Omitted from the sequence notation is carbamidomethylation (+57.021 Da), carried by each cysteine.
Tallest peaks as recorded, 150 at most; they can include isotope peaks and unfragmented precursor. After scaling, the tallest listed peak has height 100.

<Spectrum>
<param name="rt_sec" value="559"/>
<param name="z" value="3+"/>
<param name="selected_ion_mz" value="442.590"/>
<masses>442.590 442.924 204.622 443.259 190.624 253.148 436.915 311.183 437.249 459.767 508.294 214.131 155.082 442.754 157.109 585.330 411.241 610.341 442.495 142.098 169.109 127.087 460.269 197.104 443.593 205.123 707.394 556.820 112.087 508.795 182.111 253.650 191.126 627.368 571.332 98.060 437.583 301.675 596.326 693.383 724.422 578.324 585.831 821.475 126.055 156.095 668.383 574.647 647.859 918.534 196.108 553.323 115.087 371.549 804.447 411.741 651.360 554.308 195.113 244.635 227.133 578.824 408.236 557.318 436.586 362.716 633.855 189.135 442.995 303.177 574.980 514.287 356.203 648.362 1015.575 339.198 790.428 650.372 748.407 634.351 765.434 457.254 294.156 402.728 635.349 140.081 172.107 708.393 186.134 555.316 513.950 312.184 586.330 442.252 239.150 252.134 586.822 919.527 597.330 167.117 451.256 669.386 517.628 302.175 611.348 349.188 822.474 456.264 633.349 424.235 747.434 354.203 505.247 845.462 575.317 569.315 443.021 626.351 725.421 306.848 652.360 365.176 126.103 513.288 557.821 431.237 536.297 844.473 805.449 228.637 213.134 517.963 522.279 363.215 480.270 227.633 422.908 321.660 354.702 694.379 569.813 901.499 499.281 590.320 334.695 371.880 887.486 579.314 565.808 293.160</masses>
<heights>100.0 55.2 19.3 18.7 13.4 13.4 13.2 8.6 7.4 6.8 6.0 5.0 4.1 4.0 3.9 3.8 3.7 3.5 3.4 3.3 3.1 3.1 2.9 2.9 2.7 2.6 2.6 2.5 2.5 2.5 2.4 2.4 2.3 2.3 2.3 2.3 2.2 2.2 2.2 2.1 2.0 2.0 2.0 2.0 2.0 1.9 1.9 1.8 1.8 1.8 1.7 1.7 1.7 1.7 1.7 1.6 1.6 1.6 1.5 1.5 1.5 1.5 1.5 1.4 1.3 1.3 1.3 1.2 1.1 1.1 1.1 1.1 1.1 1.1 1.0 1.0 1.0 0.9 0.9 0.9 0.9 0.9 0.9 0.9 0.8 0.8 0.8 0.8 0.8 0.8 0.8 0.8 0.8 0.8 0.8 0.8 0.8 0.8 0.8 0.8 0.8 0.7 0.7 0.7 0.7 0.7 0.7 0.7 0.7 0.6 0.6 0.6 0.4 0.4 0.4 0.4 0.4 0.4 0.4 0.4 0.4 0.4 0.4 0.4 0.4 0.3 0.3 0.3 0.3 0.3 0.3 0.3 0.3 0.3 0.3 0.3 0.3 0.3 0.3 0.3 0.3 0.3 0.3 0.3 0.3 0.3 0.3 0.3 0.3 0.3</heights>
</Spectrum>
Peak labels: 189.14 -> y1 | 303.18 -> y3 | 627.37 -> y6 | 724.42 -> y7 | 362.72 -> y7^2+ | 821.48 -> y8 | 411.24 -> y8^2+ | 918.53 -> y9 | 459.77 -> y9^2+ | 1015.58 -> y10 | 508.29 -> y10^2+ | 339.20 -> y10^3+ | 556.82 -> y11^2+ | 371.55 -> y11^3+ | 585.33 -> y12^2+ | 214.13 -> b2 | 311.18 -> b3 | 156.10 -> b3^2+ | 408.24 -> b4 | 204.62 -> b4^2+ | 253.15 -> b5^2+ | 301.68 -> b6^2+ | 569.32 -> b12^2+ | 172.11 -> y1-NH3 | 456.26 -> y4-NH3 | 228.64 -> y4-NH3^2+ | 513.29 -> y5-NH3 | 610.34 -> y6-NH3 | 707.39 -> y7-NH3 | 354.20 -> y7-NH3^2+ | 804.45 -> y8-NH3 | 402.73 -> y8-NH3^2+ | 901.50 -> y9-NH3 | 451.26 -> y9-NH3^2+ | 197.10 -> b2-NH3 | 294.16 -> b3-NH3 | 196.11 -> b4-NH3^2+ | 244.64 -> b5-NH3^2+ | 293.16 -> b6-NH3^2+ | 186.13 -> a2 | 436.59 -> parent-H2O^3+ | 436.92 -> parent-NH3^3+ | 442.59 -> parent^3+ | 127.09 -> int(GP-CO) | 155.08 -> int(GP) | 167.12 -> int(PP-CO) | 195.11 -> int(PP) | 252.13 -> int(GPP) | 349.19 -> int(GPPP) | 536.30 -> int(PPGR[+14.0157]GG) | 112.09 -> immonium R-NH3 | 205.12 -> b4^2+ isotope | 253.65 -> b5^2+ isotope | 302.18 -> b6^2+ isotope | 312.18 -> b3 isotope | 354.70 -> y7-NH3^2+ isotope | 363.22 -> y7^2+ isotope | 371.88 -> y11^3+ isotope | 411.74 -> y8^2+ isotope | 437.25 -> parent-NH3^3+ isotope | 437.58 -> parent-NH3^3+ 2nd isotope | 442.92 -> parent^3+ isotope | 443.26 -> parent^3+ 2nd isotope | 443.59 -> parent^3+ 3rd isotope | 460.27 -> y9^2+ isotope | 508.80 -> y10^2+ isotope | 557.32 -> y11^2+ isotope | 557.82 -> y11^2+ 2nd isotope | 569.81 -> b12^2+ isotope | 585.83 -> y12^2+ isotope | 586.33 -> y12^2+ 2nd isotope | 611.35 -> y6-NH3 isotope | 708.39 -> y7-NH3 isotope | 725.42 -> y7 isotope | 805.45 -> y8-NH3 isotope | 822.47 -> y8 isotope
Match: RGPPPPPPGR[+14.0157]GGR[+14.0157]
Probability: 90%
Bond coverage: 9 of 12
Source protein: Heterogeneous nuclear ribonucleoprotein K (HNRNPK, P61978)
Neutral mass: 1324.748 Da
Order taken from the database: P8-R10

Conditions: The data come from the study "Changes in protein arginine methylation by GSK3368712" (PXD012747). The sample is from Homo sapiens. The digesting enzyme was trypsin. Fragmentation | HCD.